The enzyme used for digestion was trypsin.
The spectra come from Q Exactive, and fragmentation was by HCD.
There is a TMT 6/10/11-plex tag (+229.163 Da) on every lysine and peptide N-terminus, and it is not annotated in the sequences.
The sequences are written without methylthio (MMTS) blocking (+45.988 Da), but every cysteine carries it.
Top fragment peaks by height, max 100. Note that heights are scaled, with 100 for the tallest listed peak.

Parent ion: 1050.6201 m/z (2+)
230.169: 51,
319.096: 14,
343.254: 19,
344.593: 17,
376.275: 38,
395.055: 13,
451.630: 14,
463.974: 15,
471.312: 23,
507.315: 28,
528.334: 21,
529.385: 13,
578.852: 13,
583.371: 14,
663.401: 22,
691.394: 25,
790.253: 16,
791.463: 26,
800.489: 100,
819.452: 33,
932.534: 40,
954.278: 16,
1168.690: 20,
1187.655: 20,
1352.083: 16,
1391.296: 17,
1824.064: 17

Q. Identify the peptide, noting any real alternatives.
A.
- LQGYQLPSALPPVMK (high, 99%)

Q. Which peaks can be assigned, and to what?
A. y5 (800.49); tag ion (230.17); b6 (932.53); y1 (376.28); b5 (819.45); y2 (507.32); a5 (791.46); b4 (691.39); b2 (471.31); a4 (663.40); b3 (528.33); y9 (1168.69); b9 (1187.66); b1 (343.25)